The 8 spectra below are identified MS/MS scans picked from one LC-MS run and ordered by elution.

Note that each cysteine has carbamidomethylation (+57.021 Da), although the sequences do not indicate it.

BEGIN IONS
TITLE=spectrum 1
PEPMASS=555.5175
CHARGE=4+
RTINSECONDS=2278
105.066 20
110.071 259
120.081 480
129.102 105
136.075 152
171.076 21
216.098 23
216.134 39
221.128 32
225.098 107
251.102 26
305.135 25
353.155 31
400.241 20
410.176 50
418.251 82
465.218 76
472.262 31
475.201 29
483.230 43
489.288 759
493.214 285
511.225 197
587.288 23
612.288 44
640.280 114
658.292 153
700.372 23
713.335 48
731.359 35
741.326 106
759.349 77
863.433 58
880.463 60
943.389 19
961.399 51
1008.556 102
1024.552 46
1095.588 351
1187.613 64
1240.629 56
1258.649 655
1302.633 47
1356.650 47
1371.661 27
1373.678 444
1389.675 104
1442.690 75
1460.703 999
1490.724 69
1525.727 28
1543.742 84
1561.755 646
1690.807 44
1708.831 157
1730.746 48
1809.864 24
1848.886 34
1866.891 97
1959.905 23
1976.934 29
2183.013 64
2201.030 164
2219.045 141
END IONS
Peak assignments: y4+ = 489.29, y7+ +YLD = 880.46, y8+ +K = 1008.56, y9+ +S = 1095.59, y10+ +Y = 1258.65, y11+ +D = 1373.68, y12+ +S = 1460.70, y13+ +T = 1561.76, y14+ +F = 1708.83, y15+ +T = 1809.86, y16+ +G = 1866.89, b2+ +HS = 225.10, b3+ +Q = 353.16, b4+ +G = 410.18, b5+ +T = 511.23, b6+ +F = 658.29, b9+ +TSD = 961.40, b15+ = 1730.75, y4-NH3+ = 472.26, y5-NH3+ = 587.29, y6-NH3+ = 700.37, y7-NH3+ = 863.43, y10-H2O+ = 1240.63, y11-NH3+ = 1356.65, y12-H2O+ = 1442.69, y13-H2O+ = 1543.74, y14-H2O+ = 1690.81, y16-H2O+ = 1848.89, y17-H2O+ = 1976.93, b5-H2O+ = 493.21, b6-H2O+ = 640.28, b7-H2O+ = 741.33, b9-H2O+ = 943.39, a5+ = 483.23, p+ = 2219.05, int SQ = 216.10, int SK = 216.13, int YS = 251.10, int SRR = 400.24, imm H = 110.07, imm F = 120.08, imm Y = 136.08
Sequence: HSQGTFTSDYSKYLDSRRA [confident, 99%]
Precursor error: +0.3 ppm

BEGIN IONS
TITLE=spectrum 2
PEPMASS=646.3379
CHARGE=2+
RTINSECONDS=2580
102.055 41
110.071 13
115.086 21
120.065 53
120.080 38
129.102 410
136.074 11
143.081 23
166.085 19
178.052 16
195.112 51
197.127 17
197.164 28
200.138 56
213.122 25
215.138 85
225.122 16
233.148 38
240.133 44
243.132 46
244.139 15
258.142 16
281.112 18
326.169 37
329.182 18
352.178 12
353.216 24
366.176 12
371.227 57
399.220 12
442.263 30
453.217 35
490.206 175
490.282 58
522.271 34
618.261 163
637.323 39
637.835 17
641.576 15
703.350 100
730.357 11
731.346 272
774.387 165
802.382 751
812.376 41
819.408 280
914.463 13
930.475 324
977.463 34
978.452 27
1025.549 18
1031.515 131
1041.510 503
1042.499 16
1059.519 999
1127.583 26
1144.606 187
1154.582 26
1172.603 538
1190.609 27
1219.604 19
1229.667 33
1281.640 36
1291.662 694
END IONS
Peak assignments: y1+ +T = 120.07, y2+ +L = 233.15, y4+ +KE = 490.28, b2+ +SR = 244.14, b4+ +MD = 490.21, b5+ +Q = 618.26, b6+ +L = 731.35, b6++ = 366.18, b7+ +A = 802.38, b8+ +K = 930.48, b9+ +E = 1059.52, b10+ +L = 1172.60, y1-H2O+ = 102.06, y2-H2O+ = 215.14, b9-H2O+ = 1041.51, b9-NH3+ = 1042.50, b10-H2O+ = 1154.58, a6+ = 703.35, a7+ = 774.39, a10+ = 1144.61, p-H2O++ = 637.32, p+ = 1291.66, int AK = 200.14, int EL-H2O = 225.12, int KE-H2O = 240.13, int EL = 243.13, int KE = 258.14, int AKE = 329.18, int KEL-H2O = 353.22, int KEL = 371.23, int LAKE = 442.26
Sequence: SRMDQLAKELT [confident, 98%]
Precursor error: +0.8 ppm; Taxon: Mus musculus

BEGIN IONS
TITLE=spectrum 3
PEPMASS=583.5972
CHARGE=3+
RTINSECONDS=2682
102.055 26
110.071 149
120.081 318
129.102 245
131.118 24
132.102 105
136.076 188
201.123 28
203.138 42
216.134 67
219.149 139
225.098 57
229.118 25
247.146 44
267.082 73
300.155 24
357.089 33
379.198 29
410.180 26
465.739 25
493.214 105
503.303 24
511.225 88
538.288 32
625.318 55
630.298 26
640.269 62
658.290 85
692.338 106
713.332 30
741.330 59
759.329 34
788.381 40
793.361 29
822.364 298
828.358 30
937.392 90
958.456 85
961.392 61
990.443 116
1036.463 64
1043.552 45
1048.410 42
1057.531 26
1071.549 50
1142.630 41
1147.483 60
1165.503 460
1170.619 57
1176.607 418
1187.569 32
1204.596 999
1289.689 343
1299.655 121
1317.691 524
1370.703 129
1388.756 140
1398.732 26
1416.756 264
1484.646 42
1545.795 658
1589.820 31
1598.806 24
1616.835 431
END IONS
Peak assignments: y4+ = 538.29, y5+ +S = 625.32, y6+ +Y = 788.38, y8+ +SD = 990.44, b2+ +HS = 225.10, b4+ +QG = 410.18, b5+ +T = 511.23, b6+ +F = 658.29, b7+ +T = 759.33, b9+ +SD = 961.39, y2-H2O+ = 229.12, b5-H2O+ = 493.21, b7-H2O+ = 741.33, b8-H2O+ = 828.36, b13-H2O+ = 1484.65, a6+ = 630.30, imm H = 110.07, imm F = 120.08, imm Y = 136.08
Sequence: HSQGTFTSDYSKYLD [confident, 99%]
Precursor error: +0.5 ppm

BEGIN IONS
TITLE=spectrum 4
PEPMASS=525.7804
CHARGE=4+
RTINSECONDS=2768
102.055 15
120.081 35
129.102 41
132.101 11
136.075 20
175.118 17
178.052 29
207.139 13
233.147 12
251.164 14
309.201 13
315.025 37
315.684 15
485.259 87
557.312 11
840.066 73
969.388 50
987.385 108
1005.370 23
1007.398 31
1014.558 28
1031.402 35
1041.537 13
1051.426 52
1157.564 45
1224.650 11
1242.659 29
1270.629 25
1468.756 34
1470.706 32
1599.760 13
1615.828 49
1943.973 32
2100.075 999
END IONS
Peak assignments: y1+ +R = 175.12, y4++ +LGR = 251.16, y5++ +E = 315.68, y9+ = 1014.56, y10++ +V = 557.31, y11+ +E = 1242.66, y13+ +PE = 1468.76, y14+ +F = 1615.83, b4+ = 485.26, b10+ = 1157.56, b11+ +I = 1270.63, b13+ +AE = 1470.71, b14+ +E = 1599.76, y11-H2O+ = 1224.65, p+ = 2100.08, imm E = 102.06, imm F = 120.08
Sequence: GRRDFPEEVAIAEELGRR [confident, 99%]
Precursor error: +2.5 ppm; Taxon: Mus musculus

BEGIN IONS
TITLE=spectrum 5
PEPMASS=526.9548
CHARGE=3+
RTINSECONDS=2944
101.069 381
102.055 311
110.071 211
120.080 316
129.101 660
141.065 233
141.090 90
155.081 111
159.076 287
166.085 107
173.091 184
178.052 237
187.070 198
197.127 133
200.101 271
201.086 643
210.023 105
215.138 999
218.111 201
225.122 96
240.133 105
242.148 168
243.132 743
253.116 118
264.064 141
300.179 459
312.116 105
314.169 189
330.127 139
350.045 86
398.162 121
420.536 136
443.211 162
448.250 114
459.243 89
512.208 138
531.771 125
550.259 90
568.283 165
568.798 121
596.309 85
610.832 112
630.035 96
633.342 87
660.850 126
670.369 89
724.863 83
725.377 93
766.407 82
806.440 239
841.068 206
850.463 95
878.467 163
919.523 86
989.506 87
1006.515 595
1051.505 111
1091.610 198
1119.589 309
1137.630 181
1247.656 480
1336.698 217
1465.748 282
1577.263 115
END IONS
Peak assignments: y2+ +QA = 218.11, y5+ +HQL = 596.31, y7+ +VA = 766.41, y11++ = 633.34, y12+ +A = 1336.70, y13+ +E = 1465.75, b2+ +IE = 243.13, b3+ +A = 314.17, b4+ +E = 443.21, y2-H2O+ = 200.10, y2-NH3+ = 201.09, y9-NH3+ = 1006.52, y10-NH3+ = 1119.59, y11-H2O+ = 1247.66, y13-NH3++ = 724.86, b2-H2O+ = 225.12, a2+ = 215.14, int EAE-H2O = 312.12, int EAE = 330.13, imm Q = 101.07, imm E = 102.06, imm H = 110.07
Sequence: IEAELEKVAHQLQA [confident, 99%]
Precursor error: +0.8 ppm

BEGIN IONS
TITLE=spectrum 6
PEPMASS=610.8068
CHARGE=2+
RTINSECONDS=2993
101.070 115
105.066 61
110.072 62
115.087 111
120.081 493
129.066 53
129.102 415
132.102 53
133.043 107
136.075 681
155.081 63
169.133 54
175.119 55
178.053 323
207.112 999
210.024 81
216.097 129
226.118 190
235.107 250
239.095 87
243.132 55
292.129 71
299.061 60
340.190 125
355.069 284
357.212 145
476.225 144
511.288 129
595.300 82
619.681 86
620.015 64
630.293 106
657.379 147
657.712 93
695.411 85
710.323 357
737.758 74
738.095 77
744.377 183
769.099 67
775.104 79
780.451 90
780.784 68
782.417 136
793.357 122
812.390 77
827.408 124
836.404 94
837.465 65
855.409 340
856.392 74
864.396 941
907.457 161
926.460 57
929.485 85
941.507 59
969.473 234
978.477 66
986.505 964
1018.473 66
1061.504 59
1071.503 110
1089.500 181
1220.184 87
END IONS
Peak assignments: y1+ +L = 132.10, y3+ +PQ = 357.21, y5+ +PG = 511.29, y7+ +RD = 782.42, y8+ +F = 929.49, y9+ +G = 986.51, b2+ +AY = 235.11, b3+ +G = 292.13, b5+ +FR = 595.30, b6+ +D = 710.32, b8+ +PG = 864.40, b10+ +PQ = 1089.50, y2-NH3+ = 243.13, y3-NH3+ = 340.19, y9-NH3+ = 969.47, b10-H2O+ = 1071.50, a2+ = 207.11, a8+ = 836.40, int PG = 155.08, int PQ = 226.12, int GFRD = 476.23, imm Q = 101.07, imm F = 120.08, imm Y = 136.08
Sequence: AYGFRDPGPQL [probable, 95%]
Precursor error: +0.4 ppm; Taxon: Mus musculus

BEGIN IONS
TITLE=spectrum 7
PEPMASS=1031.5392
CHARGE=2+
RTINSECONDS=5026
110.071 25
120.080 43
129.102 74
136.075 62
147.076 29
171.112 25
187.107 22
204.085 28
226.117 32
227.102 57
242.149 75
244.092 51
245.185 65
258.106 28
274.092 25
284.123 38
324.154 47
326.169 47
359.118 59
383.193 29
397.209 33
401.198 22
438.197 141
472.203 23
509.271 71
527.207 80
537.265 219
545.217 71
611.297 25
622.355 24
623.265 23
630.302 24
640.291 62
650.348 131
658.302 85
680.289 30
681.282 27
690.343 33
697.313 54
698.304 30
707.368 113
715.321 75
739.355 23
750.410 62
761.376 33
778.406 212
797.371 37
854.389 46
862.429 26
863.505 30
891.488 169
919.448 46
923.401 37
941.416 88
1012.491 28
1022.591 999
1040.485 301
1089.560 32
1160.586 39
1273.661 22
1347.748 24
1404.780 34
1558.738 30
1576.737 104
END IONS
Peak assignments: y2+ +LL = 245.19, y10+ = 1022.59, y13+ +PEV = 1347.75, y14+ +G = 1404.78, b2+ +SV = 187.11, b5+ +DQD = 545.22, b6+ +L = 658.30, b7+ +G = 715.32, b9+ +PE = 941.42, b10+ +V = 1040.49, b15+ = 1576.74, b3-H2O+ = 284.12, b5-H2O+ = 527.21, b6-H2O+ = 640.29, b7-H2O+ = 697.31, b7-NH3+ = 698.30, b9-H2O+ = 923.40, b15-H2O+ = 1558.74, a10+ = 1012.49, int LG = 171.11, int PE = 227.10, int LGA = 242.15, int DQ = 244.09, int PPE = 324.15, int PEV = 326.17, int DQD = 359.12, int DLGP = 383.19, int LGPE = 397.21, int PPEN = 438.20, int DQDL = 472.20, int PPENV = 537.27, int PPENVL = 650.35
Sequence: SVDQDLGPEVPPENVLGALL [probable, 90%]
Precursor error: +0.4 ppm; Taxon: Mus musculus

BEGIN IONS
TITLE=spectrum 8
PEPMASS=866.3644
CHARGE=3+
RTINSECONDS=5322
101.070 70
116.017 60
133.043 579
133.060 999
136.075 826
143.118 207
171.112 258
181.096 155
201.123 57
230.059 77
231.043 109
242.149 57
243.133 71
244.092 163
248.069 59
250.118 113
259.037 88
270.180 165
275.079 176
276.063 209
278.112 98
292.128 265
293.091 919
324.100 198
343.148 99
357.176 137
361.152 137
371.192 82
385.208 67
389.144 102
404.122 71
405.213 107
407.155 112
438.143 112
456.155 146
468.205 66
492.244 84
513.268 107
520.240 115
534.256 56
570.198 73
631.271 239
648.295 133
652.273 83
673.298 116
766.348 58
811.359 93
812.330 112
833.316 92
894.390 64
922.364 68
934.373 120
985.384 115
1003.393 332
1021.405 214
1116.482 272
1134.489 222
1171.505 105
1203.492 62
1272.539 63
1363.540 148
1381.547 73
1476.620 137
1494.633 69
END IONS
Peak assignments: y1+ +N = 133.06, y2+ +C = 293.09, y3+ +Y = 456.16, y4+ +N = 570.20, y6+ +LE = 812.33, b2+ +GI = 171.11, b3+ +V = 270.18, b4+ +D = 385.21, b5+ +Q = 513.27, b6+ +C = 673.30, b8+ +CT = 934.37, b9+ +S = 1021.41, b10+ +I = 1134.49, b12+ +CS = 1381.55, b13+ +L = 1494.63, y2-H2O+ = 275.08, y2-NH3+ = 276.06, y3-H2O+ = 438.14, y7-H2O+ = 922.36, b9-H2O+ = 1003.39, b10-H2O+ = 1116.48, b12-H2O+ = 1363.54, b13-H2O+ = 1476.62, a2+ = 143.12, int SI = 201.12, int CS-H2O = 230.06, int QL = 242.15, int LE = 243.13, int DQ = 244.09, int CS = 248.07, int NY-CO = 250.12, int NY = 278.11, int YQ = 292.13, int YC = 324.10, int LEN = 357.18, int SIC = 361.15, int QLE = 371.19, int ENY-H2O = 389.14, int DQC = 404.12, int LYQ = 405.21, int ENY = 407.16, int SLYQ = 492.24, int LENY = 520.24, int YQLE = 534.26, imm Q = 101.07, imm C(cam) = 133.04, imm Y = 136.08
Sequence: GIVDQCCTSICSLYQLENYCN [confident, 99%]
Precursor error: +0.4 ppm

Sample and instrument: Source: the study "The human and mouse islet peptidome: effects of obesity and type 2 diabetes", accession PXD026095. Species listed for the study: Homo sapiens and Mus musculus. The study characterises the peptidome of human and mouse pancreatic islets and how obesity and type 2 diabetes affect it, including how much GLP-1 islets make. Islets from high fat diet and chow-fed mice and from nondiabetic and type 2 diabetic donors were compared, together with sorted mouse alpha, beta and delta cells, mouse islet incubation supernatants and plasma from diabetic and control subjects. A protease was not used on the sample before the peptides were measured. Recorded on Q Exactive.